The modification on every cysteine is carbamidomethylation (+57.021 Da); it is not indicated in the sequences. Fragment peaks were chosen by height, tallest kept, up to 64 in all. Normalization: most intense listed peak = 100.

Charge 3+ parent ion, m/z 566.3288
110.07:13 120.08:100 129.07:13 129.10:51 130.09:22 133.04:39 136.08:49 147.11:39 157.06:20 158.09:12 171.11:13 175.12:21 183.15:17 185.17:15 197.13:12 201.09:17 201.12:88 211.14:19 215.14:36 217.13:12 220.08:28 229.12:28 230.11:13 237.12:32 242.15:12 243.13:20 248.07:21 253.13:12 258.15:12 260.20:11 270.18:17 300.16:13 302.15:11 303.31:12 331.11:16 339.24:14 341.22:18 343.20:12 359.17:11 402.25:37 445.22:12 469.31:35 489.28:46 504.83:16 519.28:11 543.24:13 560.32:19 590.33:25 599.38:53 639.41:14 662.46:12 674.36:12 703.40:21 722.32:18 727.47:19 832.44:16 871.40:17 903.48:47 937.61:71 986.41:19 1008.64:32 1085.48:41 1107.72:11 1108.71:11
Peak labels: 129.10 y1-H2O, 130.09 y1-NH3, 133.04 a1, 147.11 y1, 220.08 a2, 230.11 int TAG, 242.15 int AGL, 248.07 b2, 258.15 y2-H2O, 270.18 int GLV, 331.11 b3-H2O, 339.24 int PLK, 341.22 int AGLV, 343.20 int TAGL, 469.31 y8²⁺, 504.83 y9²⁺, 599.38 y5, 639.41 y12²⁺, 662.46 int PLKPLI, 727.47 y6, 937.61 y8, 1008.64 y9, 1107.72 y10
Match: CSTAGLVAPLKPLIEK (confident, 99%)
Mods: only the fixed ones; Bonds covered: 8 of 15; Precursor neutral mass: 1695.965 Da; Termini: one end was not made by the enzyme; Order not shown by the fragments: C1-S2, T3-A4, G5-L6, P9-L10, P12-E15

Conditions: Protease for the digest: trypsin. These are HCD spectra.